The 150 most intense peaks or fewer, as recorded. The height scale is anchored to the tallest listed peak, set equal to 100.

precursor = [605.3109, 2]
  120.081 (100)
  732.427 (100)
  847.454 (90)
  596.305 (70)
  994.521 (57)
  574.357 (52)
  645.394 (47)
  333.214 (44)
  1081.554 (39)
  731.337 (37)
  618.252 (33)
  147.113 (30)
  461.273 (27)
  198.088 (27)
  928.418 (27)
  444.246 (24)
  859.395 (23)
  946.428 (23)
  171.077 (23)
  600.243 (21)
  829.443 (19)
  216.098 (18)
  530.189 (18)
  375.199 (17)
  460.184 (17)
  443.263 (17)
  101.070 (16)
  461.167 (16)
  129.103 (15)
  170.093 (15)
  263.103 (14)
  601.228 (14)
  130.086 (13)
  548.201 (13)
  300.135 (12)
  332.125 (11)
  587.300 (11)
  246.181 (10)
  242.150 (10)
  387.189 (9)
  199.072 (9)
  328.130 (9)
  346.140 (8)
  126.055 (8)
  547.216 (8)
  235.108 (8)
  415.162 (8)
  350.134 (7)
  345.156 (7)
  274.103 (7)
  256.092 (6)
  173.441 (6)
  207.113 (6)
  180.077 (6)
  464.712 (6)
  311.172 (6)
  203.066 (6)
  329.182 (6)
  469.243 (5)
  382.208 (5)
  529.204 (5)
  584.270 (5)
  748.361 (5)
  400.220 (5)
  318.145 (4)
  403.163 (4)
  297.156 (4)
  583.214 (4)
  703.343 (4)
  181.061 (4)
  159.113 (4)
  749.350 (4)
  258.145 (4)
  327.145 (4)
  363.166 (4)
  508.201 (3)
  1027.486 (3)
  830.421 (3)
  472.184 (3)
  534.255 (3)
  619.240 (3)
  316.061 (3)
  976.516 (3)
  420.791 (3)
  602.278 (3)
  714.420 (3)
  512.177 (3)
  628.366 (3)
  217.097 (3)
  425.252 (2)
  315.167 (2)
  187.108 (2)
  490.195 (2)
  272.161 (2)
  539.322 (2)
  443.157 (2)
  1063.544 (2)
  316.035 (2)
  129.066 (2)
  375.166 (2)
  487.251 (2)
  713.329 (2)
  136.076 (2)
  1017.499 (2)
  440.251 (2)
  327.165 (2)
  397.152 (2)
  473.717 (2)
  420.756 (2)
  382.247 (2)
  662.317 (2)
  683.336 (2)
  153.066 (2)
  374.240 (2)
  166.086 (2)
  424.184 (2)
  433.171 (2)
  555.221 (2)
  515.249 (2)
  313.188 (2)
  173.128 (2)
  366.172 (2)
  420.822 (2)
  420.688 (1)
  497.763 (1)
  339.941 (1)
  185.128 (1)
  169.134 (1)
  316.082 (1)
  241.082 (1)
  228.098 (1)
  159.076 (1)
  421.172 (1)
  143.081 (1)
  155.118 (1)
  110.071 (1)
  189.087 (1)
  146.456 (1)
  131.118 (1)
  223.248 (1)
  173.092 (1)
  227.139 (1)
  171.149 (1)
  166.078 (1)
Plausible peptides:
* QSFDSALQSVK	firm, 99%
Monoisotopic mass: 1208.6037 Da
Matched intensity: 77%
Annotation: 147.113 y1 +K, 246.181 y2 +V, 333.214 y3 +S, 461.273 y4 +Q, 574.357 y5 +L, 645.394 y6 +A, 732.427 y7 +S, 847.454 y8 +D, 994.521 y9 +F, 497.763 y9++, 1081.554 y10 +S, 216.098 b2 +QS, 363.166 b3 +F, 749.350 b7, 129.103 y1-H2O, 130.086 y1-NH3, 443.263 y4-H2O, 444.246 y4-NH3, 628.366 y6-NH3, 714.420 y7-H2O, 829.443 y8-H2O, 830.421 y8-NH3, 976.516 y9-H2O, 1063.544 y10-H2O, 198.088 b2-H2O, 199.072 b2-NH3, 345.156 b3-H2O, 346.140 b3-NH3, 460.184 b4-H2O, 461.167 b4-NH3, 547.216 b5-H2O, 548.201 b5-NH3, 618.252 b6-H2O, 619.240 b6-NH3, 731.337 b7-H2O, 859.395 b8-H2O, 946.428 b9-H2O, 101.070 a1, 596.305 prec-H2O++, 159.076 internal-SA, 159.113 internal-SV-CO, 185.128 internal-AL, 187.108 internal-SV, 203.066 internal-DS, 207.113 internal-SF-CO, 217.097 internal-SF-H2O, 235.108 internal-SF, 242.150 internal-LQ, 256.092 internal-DSA-H2O, 263.103 internal-FD, 272.161 internal-SAL, 274.103 internal-DSA, 297.156 internal-QSV-H2O, 311.172 internal-LQS-H2O, 313.188 internal-ALQ, 315.167 internal-QSV, 329.182 internal-LQS, 332.125 internal-SFD-H2O, 350.134 internal-SFD, 387.189 internal-DSAL, 400.220 internal-SALQ, 421.172 internal-FDSA, 120.081 Imm-F

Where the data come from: Species of origin: Homo sapiens. Enzyme: none (no digestion step). Data acquired on Orbitrap Fusion.